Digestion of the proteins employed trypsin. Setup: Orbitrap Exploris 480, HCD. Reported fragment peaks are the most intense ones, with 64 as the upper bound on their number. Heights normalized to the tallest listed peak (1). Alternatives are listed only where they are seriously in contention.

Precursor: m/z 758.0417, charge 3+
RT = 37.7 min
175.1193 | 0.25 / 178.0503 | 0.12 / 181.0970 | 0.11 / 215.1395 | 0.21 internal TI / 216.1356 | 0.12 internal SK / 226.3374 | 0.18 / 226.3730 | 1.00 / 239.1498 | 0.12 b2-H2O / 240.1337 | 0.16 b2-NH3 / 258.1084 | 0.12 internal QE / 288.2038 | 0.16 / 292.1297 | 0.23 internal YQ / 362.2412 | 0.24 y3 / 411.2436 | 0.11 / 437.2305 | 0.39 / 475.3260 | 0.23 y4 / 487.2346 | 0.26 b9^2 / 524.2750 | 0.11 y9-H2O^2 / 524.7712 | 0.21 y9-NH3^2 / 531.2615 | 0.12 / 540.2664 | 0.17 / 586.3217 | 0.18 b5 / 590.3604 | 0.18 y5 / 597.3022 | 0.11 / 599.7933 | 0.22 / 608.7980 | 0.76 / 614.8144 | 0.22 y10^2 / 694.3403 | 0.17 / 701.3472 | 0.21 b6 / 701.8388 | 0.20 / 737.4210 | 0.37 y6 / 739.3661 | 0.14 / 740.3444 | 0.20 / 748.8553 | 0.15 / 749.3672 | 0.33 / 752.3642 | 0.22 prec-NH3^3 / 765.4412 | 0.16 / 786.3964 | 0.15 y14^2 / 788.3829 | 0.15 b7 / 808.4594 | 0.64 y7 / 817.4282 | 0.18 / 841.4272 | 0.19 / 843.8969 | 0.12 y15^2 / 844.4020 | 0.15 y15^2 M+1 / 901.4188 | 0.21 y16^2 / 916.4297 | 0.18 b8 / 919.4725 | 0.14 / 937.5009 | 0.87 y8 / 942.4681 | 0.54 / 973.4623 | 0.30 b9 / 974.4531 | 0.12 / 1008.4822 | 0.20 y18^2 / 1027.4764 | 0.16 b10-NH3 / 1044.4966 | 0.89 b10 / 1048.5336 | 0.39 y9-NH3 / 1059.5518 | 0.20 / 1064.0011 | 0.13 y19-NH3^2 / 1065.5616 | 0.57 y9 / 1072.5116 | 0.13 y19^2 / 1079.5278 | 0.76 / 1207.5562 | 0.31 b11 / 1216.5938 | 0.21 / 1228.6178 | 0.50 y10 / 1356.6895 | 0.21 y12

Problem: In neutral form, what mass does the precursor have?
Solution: First m/z − 1.00728, then × 3: 2271.103 Da.

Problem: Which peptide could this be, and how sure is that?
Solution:
1. KQTIDN(deam)SQGAYQEAFDISKK (99%)

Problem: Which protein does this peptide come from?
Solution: 14-3-3 protein theta (YWHAQ, P27348), residues 139 to 158.